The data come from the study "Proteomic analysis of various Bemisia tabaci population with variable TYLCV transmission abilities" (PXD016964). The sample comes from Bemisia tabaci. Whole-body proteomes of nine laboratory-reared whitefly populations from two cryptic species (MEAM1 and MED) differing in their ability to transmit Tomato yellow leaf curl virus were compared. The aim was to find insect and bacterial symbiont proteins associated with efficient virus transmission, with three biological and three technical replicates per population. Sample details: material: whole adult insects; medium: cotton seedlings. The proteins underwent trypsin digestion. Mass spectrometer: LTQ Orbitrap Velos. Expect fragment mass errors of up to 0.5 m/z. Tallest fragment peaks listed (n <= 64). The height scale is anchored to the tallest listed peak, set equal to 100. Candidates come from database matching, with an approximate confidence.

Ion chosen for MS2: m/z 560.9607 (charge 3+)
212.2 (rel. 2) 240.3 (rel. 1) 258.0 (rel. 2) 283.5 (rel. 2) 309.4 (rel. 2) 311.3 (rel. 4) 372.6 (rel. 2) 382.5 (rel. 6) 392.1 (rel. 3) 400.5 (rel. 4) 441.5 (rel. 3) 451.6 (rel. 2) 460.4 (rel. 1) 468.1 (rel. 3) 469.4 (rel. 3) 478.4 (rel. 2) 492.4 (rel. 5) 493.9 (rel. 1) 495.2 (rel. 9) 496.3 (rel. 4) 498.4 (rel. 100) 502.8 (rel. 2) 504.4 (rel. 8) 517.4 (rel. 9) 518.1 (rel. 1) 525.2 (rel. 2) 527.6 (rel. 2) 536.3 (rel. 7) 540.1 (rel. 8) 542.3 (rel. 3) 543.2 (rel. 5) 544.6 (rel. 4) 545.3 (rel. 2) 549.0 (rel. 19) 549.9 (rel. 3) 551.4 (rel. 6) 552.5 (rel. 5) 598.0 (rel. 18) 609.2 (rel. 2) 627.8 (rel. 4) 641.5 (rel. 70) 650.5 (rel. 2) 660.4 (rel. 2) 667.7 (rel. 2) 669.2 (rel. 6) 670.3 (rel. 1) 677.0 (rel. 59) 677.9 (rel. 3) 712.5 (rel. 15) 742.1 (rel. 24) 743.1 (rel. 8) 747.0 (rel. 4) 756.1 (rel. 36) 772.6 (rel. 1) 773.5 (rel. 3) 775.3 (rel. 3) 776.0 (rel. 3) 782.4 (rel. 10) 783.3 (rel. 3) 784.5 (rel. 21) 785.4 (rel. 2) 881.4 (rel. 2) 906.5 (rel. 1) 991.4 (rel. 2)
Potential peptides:
1. LGSAASAGNAVIEDHLR, probability 0.99
Chemical formula: C70H117N23O25; Backbone bonds with an ion: 9 of 16; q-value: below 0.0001; From protein: glycogenin glucosyltransferase (BEMITA_LOCUS7744, A0A9P0G568); Residues: 435-451; Organism: Bemisia tabaci; Neutral mass: 1679.860 Da
Explained peaks: 517.4 y16-18^3+ | 598.0 y11^2+ | 641.5 y12^2+ | 669.2 y5 | 670.3 y5 iso1 | 677.0 y13^2+ | 712.5 y14^2+ | 756.1 y15^2+ | 782.4 y6 | 783.3 y6 iso1 | 784.5 y16^2+ | 881.4 y7